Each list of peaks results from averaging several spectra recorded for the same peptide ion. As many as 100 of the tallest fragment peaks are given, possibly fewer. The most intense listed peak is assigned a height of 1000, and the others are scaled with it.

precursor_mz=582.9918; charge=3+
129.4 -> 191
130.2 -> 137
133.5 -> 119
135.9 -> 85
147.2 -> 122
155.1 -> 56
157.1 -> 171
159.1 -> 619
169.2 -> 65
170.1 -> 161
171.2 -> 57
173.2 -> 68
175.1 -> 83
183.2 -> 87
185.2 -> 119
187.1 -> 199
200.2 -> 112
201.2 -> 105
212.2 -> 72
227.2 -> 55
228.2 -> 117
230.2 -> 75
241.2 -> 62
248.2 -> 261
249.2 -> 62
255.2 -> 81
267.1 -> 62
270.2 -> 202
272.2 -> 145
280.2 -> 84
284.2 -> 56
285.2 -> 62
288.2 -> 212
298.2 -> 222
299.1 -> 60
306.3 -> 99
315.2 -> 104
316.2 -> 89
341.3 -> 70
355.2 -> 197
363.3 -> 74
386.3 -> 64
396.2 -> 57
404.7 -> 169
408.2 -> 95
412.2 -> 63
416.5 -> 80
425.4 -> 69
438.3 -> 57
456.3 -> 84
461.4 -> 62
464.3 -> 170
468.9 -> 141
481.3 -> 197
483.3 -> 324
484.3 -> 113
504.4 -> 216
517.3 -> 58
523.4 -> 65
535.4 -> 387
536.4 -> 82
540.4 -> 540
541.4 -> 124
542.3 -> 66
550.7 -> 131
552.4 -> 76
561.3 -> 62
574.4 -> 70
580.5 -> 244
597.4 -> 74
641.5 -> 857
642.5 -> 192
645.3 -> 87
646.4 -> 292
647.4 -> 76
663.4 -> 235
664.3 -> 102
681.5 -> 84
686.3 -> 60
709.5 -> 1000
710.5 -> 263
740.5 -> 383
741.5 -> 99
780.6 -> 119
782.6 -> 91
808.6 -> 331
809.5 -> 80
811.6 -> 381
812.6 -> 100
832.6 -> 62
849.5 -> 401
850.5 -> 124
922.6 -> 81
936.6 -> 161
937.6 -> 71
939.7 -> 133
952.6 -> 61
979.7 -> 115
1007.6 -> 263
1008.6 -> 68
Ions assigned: [(175.1, "y1"), (272.2, "y2"), (386.3, "y3"), (483.3, "y4"), (540.4, "y5"), (641.5, "y6"), (740.5, "y7"), (811.6, "y8"), (939.7, "y9"), (285.2, "b2"), (481.3, "b4"), (580.5, "b5"), (709.5, "b6"), (355.2, "b6++"), (808.6, "b7"), (936.6, "b8"), (468.9, "b8++"), (1007.6, "b9"), (504.4, "b9++"), (255.2, "y2-NH3"), (267.1, "b2-H2O"), (464.3, "b4-NH3"), (681.5, "b13++ or a6"), (484.3, "y4 13C"), (541.4, "y5 13C"), (642.5, "y6 13C"), (710.5, "b6 13C"), (741.5, "y7 13C"), (809.5, "b7 13C"), (812.6, "y8 13C"), (937.6, "b8 13C"), (1008.6, "b9 13C")]
Likeliest peptide: RQPVVEVQAVTGPNPR
P(correct): 0.99
Mods: none
Molecular formula: C75H127N25O23
Theoretical neutral mass: 1745.9537 Da
Backbone bonds with an ion: 13 of 15
Stretches of unproven order: R1-Q2, P3-V4

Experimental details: Sample: Zea mays. The data were collected using HCD fragmentation. Fragment m/z values are accurate only to about 0.5.